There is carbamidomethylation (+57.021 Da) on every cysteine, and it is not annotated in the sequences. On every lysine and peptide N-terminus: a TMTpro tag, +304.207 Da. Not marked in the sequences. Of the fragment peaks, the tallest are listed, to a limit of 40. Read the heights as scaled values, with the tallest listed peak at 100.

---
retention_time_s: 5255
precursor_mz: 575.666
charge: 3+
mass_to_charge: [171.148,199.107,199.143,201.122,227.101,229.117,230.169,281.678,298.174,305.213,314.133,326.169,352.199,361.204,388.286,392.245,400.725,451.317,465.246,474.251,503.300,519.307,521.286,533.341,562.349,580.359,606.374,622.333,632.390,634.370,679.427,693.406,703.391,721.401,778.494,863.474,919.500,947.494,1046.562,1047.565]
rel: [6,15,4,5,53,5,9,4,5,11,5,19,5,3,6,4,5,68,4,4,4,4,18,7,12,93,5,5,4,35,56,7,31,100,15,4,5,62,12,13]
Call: SELSPEVVEK, high, 99%
Mods: only the fixed ones
Theoretical neutral mass: 1723.9853 Da
Intensity explained: 91%
Backbone bonds with an ion: 8 of 9
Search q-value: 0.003
Measured neutral mass: 1723.976 Da
Residues whose order the peaks leave open: P5-E6
Peak identities:
| m/z | ion |
|---|---|
| 171.148 | internal VV-CO |
| 199.107 | internal PE-CO |
| 199.143 | internal VV |
| 201.122 | internal LS |
| 227.101 | internal PE |
| 229.117 | internal EV |
| 281.678 | y2-H2O 2+ |
| 298.174 | internal LSP |
| 305.213 | tag ion |
| 314.133 | internal SPE |
| 326.169 | internal PEV |
| 392.245 | b1 |
| 451.317 | y1 |
| 521.286 | b2 |
| 562.349 | y2-H2O |
| 580.359 | y2 |
| 606.374 | a3 |
| 634.370 | b3 |
| 679.427 | y3 |
| 693.406 | a4 |
| 703.391 | b4-H2O |
| 721.401 | b4 |
| 778.494 | y4 |
| 919.500 | a6 |
| 947.494 | b6 |
| 1046.562 | b7 |
| 1047.565 | b7 M+1 |

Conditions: Proteolytic enzyme: trypsin. Fragmented by HCD.